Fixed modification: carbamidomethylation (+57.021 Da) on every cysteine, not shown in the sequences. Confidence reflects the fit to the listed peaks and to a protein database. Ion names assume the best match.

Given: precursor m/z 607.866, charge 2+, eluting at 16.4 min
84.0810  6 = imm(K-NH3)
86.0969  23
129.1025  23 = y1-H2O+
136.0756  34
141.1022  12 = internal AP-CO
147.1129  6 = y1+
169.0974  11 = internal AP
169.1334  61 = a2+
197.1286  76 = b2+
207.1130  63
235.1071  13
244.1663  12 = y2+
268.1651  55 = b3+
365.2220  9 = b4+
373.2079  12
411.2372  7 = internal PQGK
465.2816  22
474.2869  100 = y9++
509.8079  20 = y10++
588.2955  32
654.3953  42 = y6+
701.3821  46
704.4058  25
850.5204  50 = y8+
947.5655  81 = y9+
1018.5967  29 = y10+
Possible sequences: {"PVAPPVPQGKPK": "99%"}
Intensity explained: 69%; Bond coverage: 6 of 11; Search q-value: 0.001; Neutral mass: 1213.717 Da

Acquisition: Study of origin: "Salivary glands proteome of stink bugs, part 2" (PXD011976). The sample material stems from Nezara viridula. Experimental condition: material: salivary glands; sex and stage: mature female; extract: soluble protein extract, trypsin digest. Enzymatic digestion was performed using trypsin. Acquisition instrument: Q Exactive Plus.